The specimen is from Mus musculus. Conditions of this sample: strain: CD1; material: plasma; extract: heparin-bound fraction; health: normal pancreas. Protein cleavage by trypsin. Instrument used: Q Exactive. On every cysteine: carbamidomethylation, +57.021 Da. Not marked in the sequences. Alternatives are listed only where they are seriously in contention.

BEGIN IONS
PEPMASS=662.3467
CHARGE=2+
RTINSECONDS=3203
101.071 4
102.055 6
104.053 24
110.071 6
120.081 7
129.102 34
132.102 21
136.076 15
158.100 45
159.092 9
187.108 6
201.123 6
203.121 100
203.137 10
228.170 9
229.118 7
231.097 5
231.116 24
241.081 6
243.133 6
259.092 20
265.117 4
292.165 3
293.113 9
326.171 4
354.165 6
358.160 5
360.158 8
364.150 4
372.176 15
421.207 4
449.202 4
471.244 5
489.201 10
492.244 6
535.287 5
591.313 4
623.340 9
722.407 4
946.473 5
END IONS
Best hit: MVEEIVKYEAL (very strong, 99%)
Theoretical neutral mass: 1322.6792 Da | Cleavages seen: 7 of 10 | Taxon: Mus musculus | Measured neutral mass: 1322.679 Da | Termini: one end was not made by the enzyme
Peak annotations:
203.121	a2
231.116	b2
104.053	imm. M
132.102	y1
259.092	internal EE
136.076	imm. Y
372.176	internal EEI
203.137	y2
489.201	b4
228.170	internal VK
293.113	internal YE
623.340	y5
360.158	b3
229.118	internal VE
102.055	imm. E
354.165	internal EEI-H2O
201.123	internal VE-CO
241.081	internal EE-H2O
492.244	internal KYEA
243.133	internal EI
358.160	internal VEE
471.244	internal VEEI
231.097	internal EE-CO
722.407	y6
364.150	internal YEA
421.207	internal KYE
265.117	internal YE-CO
292.165	internal KY